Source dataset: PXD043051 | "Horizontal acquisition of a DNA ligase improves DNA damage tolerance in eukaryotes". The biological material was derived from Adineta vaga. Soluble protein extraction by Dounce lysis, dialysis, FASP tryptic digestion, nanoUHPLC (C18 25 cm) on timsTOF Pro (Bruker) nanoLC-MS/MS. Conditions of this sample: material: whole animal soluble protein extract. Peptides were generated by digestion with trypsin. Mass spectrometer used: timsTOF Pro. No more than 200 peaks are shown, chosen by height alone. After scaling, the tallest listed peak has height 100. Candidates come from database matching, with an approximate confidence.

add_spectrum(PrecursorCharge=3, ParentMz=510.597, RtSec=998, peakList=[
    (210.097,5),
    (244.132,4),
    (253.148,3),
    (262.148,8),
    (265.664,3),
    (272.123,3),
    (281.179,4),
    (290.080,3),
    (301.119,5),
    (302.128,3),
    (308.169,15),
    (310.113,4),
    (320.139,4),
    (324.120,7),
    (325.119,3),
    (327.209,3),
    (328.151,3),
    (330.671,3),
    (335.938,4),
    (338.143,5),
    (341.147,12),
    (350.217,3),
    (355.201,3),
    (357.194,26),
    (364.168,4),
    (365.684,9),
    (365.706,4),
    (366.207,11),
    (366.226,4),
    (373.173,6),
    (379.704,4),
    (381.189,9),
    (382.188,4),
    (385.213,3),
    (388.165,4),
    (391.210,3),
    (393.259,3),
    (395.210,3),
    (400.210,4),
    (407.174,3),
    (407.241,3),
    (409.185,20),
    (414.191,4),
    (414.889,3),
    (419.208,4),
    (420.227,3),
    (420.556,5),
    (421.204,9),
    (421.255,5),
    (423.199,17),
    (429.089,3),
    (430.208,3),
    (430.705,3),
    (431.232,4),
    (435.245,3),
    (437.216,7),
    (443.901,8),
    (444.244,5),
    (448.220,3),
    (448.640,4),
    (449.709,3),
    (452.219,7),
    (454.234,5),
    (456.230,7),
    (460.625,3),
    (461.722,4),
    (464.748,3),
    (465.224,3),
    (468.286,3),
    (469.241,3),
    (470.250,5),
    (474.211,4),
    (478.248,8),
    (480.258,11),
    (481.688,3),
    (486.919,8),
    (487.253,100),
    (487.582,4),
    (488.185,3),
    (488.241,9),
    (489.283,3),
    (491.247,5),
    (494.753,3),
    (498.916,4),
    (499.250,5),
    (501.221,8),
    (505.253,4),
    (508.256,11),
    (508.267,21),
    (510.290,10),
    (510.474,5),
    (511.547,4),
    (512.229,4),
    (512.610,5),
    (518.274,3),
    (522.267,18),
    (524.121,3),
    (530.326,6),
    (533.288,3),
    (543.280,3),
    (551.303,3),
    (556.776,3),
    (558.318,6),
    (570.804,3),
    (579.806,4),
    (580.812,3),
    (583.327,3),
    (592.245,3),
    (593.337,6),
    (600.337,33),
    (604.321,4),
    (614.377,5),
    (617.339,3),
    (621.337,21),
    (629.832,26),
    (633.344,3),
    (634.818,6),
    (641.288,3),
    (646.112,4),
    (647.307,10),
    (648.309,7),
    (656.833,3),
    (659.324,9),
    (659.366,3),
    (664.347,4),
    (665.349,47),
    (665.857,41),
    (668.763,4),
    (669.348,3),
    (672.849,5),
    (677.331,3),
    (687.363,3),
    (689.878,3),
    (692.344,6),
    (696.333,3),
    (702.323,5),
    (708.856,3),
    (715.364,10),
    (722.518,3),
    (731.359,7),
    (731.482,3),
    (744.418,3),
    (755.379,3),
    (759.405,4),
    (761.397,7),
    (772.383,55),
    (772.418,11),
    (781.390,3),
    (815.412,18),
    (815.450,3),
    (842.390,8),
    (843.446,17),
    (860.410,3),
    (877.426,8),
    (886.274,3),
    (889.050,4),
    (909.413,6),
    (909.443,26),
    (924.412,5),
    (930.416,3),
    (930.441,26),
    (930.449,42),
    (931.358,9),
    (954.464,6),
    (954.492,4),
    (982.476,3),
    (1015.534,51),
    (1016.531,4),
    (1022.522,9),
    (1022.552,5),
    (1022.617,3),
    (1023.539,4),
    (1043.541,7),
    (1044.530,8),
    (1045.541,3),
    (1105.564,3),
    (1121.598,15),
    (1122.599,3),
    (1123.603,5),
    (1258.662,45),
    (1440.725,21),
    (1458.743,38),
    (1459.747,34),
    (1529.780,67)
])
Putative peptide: AEAHVLHGDIPQDK
Est. probability: 99%
Molecular formula: C66H104N20O22
Neutral mass: 1528.769 Da
Order not fixed by the main ion series: none
Peak identities: 244.132 is y4++, 272.123 is b3, 310.113 is internal HGD, 341.147 is internal PQD, 350.217 is internal HVL, 373.173 is y3-NH3, 379.704 is b7++, 381.189 is a4, 407.241 is internal VLHG, 409.185 is b4, 420.227 is y11+++, 421.255 is internal AHVL, 423.199 is internal LHGD, 437.216 is internal EAHV, 443.901 is y12+++, 454.234 is internal DIPQ, 469.241 is y4-H2O, 480.258 is a5, 486.919 is y13+++, 487.253 is y4, 508.256 is b5, 522.267 is b10++, 570.804 is b11++, 600.337 is y5, 621.337 is b6, 629.832 is y11++, 634.818 is b12++, 656.833 is y12-NH3++, 665.349 is y12++, 665.857 is y12++ M+1, 692.344 is b13++, 715.364 is y6, 772.383 is y7, 815.412 is b8, 909.443 is y8, 930.441 is b9, 1015.534 is a10, 1016.531 is a10 M+1, 1022.522 is y9, 1043.541 is b10, 1121.598 is y10, 1122.599 is y10 M+1, 1258.662 is y11, 1440.725 is y13-H2O, 1458.743 is y13, 1459.747 is y13 M+1, 1529.780 is precursor